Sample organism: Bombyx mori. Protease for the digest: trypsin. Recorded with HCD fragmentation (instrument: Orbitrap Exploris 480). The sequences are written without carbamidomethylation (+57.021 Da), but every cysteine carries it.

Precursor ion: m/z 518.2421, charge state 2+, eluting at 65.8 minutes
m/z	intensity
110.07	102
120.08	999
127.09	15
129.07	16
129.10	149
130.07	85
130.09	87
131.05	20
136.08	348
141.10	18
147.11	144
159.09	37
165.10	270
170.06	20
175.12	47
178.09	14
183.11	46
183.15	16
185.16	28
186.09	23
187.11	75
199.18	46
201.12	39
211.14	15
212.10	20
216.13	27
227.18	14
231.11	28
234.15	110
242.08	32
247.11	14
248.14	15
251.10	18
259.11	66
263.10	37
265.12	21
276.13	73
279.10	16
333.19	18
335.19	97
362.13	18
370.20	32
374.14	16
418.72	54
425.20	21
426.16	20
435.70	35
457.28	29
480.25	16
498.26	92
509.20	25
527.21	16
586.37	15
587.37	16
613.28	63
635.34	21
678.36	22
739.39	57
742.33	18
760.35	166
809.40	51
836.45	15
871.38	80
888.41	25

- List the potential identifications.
  FQFDYTSK
ID confidence: confident

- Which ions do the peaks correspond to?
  {"imm. F": 120.08, "y(1)-18": 129.10, "y(1)-17": 130.09, "imm. Y": 136.08, "y(1)": 147.11, "y(2)-18": 216.13, "y(2)": 234.15, "internal YT-18": 247.11, "a(2)": 248.14, "internal DY-28": 251.10, "b(2)-17": 259.11, "internal FD": 263.10, "internal YT": 265.12, "b(2)": 276.13, "internal DY": 279.10, "y(3)": 335.19, "internal FDY": 426.16, "y(7)-18^2+": 435.70, "y(4)-18": 480.25, "y(4)": 498.26, "internal FDYT": 527.21, "y(5)": 613.28, "y(6)": 760.35, "y(7)-17": 871.38, "y(7)": 888.41}

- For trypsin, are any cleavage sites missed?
  Count: 0.